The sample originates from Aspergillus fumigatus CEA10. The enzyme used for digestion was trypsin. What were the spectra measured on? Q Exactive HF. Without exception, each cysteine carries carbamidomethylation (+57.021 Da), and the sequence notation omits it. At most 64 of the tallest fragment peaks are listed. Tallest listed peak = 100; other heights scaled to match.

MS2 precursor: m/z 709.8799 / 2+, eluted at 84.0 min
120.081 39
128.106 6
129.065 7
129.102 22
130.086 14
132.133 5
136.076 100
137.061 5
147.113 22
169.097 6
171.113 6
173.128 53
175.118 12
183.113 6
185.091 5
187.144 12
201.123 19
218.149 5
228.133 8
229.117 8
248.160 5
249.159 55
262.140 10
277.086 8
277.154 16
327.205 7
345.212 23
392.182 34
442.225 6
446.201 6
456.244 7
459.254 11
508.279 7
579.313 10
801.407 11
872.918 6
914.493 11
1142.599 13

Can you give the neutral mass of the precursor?
The neutral mass is 1417.745 Da, from (m/z − 1.00728) × 2.

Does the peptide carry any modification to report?
The answer is no.

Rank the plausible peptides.
  YIDIINLDNPTK, probability 0.99

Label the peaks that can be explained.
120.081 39 n/a
128.106 6 n/a
129.065 7 n/a
129.102 22 y(1)-H2O
130.086 14 y(1)-NH3
132.133 5 n/a
136.076 100 Y immonium
137.061 5 n/a
147.113 22 y(1)
169.097 6 n/a
171.113 6 n/a
173.128 53 n/a
175.118 12 n/a
183.113 6 n/a
185.091 5 n/a
187.144 12 n/a
201.123 19 internal ID-CO
218.149 5 n/a
228.133 8 internal IN
229.117 8 internal ID
248.160 5 y(2)
249.159 55 a(2)
262.140 10 n/a
277.086 8 n/a
277.154 16 b(2)
327.205 7 y(3)-H2O
345.212 23 y(3)
392.182 34 b(3)
442.225 6 y(4)-NH3
446.201 6 n/a
456.244 7 internal DIIN
459.254 11 y(4)
508.279 7 n/a
579.313 10 n/a
801.407 11 y(7)
872.918 6 n/a
914.493 11 y(8)
1142.599 13 y(10)

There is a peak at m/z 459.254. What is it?
m/z 459.254 is identified as y(4), representing the last 4 residues (NPTK), charge 1+.

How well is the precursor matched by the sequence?
The calculated value is m/z 709.8799, and the resulting error is 0.0 ppm.

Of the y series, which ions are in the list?
y1, y2, y3, y4, y7, y8 and y10.

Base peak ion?
m/z 136.076 = Y immonium; the immonium ion of tyrosine.